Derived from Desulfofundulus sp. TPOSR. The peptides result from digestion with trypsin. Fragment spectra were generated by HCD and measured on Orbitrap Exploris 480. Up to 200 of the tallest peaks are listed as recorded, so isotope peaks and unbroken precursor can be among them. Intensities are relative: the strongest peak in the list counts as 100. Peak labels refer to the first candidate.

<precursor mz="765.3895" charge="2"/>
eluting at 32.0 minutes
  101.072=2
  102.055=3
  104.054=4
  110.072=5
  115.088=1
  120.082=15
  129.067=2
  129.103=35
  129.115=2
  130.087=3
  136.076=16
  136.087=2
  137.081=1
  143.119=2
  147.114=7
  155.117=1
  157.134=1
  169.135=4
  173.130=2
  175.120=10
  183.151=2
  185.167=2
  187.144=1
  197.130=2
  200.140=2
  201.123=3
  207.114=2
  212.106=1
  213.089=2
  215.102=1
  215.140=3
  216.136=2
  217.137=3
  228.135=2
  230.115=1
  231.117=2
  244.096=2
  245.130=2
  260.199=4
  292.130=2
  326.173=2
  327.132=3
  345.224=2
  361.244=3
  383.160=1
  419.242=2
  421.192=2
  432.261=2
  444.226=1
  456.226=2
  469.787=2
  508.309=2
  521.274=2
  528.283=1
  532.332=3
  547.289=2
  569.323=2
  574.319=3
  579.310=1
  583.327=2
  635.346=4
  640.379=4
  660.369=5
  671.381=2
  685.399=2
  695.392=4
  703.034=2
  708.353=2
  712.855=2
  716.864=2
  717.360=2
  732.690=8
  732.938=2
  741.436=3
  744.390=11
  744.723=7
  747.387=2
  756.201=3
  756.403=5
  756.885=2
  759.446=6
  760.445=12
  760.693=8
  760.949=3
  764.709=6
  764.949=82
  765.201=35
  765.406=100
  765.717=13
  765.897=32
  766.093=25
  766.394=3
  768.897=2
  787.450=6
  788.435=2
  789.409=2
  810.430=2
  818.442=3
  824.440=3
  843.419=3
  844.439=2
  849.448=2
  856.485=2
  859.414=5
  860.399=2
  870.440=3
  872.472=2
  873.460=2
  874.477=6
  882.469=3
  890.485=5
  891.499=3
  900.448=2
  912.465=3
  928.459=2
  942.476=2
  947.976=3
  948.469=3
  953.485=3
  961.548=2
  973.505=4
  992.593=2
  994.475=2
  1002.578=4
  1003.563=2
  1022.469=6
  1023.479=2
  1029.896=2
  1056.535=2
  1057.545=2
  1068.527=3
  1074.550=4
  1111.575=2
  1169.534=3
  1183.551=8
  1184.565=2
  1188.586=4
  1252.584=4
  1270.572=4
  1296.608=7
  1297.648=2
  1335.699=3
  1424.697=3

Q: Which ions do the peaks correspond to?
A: y1 +K at 147.11; y2 +L at 260.20; y3 +T at 361.24; y4 +F at 508.31; y5 +Y at 671.38; y9 at 973.51; y10 +T at 1074.55; y11 +N at 1188.59; y13^2 +PF at 716.86; b4 at 456.23; b9 at 859.41; b10 +Y at 1022.47; b11 +F at 1169.53; b12 +T at 1270.57; y1-H2O at 129.10; y1-NH3 at 130.09; y10-H2O at 1056.54; y10-NH3 at 1057.55; y13-NH3^2 at 708.35; b12-H2O at 1252.58; a10 at 994.48; precursor-NH3^2 at 756.89; imm(F) at 120.08; imm(Y) at 136.08; imm(Y) M+1 at 137.08; y13^2 M+1 at 717.36; b10 M+1 at 1023.48

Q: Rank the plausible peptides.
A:
#1 PPFNTGSSAYFTLK | very strong

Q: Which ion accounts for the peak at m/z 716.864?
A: That peak, m/z 716.864, is y13^2: the last 13 residues (PFNTGSSAYFTLK), charge 2+.

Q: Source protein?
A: Adenylylsulfate reductase subunit A (SAMN02745219_03058, A0A1M6L506, Desulfofundulus thermosubterraneus), residues 221 to 234.

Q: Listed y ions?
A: y1, y2, y3, y4, y5, y9, y10, y11 and y13.

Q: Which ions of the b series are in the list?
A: b4, b9, b10, b11 and b12.